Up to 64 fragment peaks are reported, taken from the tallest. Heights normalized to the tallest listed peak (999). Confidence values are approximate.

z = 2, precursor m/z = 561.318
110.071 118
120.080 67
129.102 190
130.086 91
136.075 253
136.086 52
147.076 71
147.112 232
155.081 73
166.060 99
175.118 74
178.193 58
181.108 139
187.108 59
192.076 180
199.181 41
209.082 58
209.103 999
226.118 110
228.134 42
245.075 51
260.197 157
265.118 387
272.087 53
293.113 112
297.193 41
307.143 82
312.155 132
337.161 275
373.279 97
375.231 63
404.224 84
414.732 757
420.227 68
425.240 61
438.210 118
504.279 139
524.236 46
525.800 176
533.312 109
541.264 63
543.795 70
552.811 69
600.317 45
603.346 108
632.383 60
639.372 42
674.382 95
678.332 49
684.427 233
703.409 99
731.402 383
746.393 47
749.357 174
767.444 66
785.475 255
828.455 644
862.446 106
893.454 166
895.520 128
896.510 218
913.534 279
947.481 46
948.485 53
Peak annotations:
y1 +K: 147.112
y2 +L: 260.197
y3 +I: 373.279
y6 +PVD: 684.427
y7 +T: 785.475
y8 +Q: 913.534
y9++ +H: 525.800
b2 +AH: 209.103
b3 +Q: 337.161
b4 +T: 438.210
b7 +PVD: 749.357
b8 +I: 862.446
y1-H2O: 129.102
y1-NH3: 130.086
y8-H2O: 895.520
y8-NH3: 896.510
a2: 181.108
precursor-NH3++: 552.811
int. PVD: 312.155
int. PVDI: 425.240
immonium H: 110.071
Plausible peptides:
1) AHQTPVDILK (0.99)
Calculated monoisotopic mass: 1120.6241 Da
Bonds covered: 7 of 9
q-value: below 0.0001
Protein: 1-phosphatidylinositol 4,5-bisphosphate phosphodiesterase epsilon-1 (PLCE1, Q9P212)
Observed mass: 1120.621 Da

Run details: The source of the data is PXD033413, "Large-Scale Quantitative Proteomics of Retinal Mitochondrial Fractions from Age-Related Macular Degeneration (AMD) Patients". In terms of species, the sample is from Homo sapiens. The sample: material: retinal pigment epithelium, organelle-enriched fraction; clinical group: no AMD (Minnesota Grading System stage 1). Protein digestion was performed with trypsin. The spectra were recorded on Orbitrap Fusion Lumos.